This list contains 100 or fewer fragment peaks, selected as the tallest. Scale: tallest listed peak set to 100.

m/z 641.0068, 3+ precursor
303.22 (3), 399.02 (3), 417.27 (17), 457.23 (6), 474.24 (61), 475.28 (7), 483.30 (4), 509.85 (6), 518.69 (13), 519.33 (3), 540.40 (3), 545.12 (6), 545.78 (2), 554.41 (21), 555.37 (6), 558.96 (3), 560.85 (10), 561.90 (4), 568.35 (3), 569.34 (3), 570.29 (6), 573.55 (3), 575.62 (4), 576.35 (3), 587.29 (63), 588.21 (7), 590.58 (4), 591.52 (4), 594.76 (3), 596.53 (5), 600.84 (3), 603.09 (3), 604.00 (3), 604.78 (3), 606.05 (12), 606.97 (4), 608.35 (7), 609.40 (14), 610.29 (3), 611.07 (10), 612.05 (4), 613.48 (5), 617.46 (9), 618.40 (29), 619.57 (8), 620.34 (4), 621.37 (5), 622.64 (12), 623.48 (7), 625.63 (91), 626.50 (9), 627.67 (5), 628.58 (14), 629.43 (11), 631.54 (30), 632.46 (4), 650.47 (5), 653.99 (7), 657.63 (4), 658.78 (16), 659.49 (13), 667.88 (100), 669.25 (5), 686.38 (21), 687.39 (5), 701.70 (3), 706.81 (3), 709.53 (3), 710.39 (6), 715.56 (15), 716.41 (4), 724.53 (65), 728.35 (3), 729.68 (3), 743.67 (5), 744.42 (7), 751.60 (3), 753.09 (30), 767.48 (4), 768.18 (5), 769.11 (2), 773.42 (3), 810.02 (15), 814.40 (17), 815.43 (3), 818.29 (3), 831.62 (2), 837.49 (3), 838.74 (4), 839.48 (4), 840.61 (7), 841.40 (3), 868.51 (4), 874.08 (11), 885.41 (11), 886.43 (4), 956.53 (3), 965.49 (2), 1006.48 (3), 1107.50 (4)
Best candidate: (cam)-THQALTQQAAQVIGNQR
Conf.: tentative, 40%
Other candidates: TH(cam)QALTQQAAQVIGNQR (speculative, 30%)
Too few site-determining ions to place the modification firmly.
Observed mass: 1919.999 Da
Labelled peaks for the leading candidate: 303.22 [y2], 417.27 [y3], 474.24 [y4], 475.28 [y4 iso1], 518.69 [b9²⁺], 554.41 [b10²⁺], 569.34 [y5-H2O], 587.29 [y5], 588.21 [y5 iso1], 608.35 [b5], 609.40 [b11-H2O²⁺], 618.40 [b11²⁺], 658.78 [b12-H2O²⁺], 667.88 [b12²⁺], 686.38 [y6], 687.39 [y6 iso1], 715.56 [b13-H2O²⁺], 724.53 [b13²⁺], 753.09 [b14²⁺], 810.02 [b15²⁺], 814.40 [y7], 815.43 [y7 iso1], 837.49 [b7], 874.08 [b16²⁺], 885.41 [y8], 886.43 [y8 iso1], 956.53 [y9], 965.49 [b8], 1107.50 [b10]

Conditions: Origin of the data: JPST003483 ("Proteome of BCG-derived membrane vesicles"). Source organism: Mycobacterium tuberculosis variant bovis BCG. The protein sample was treated with trypsin for digestion. What were the spectra measured on? LTQ Orbitrap Velos Pro. Expect fragment mass errors of up to 0.5 m/z.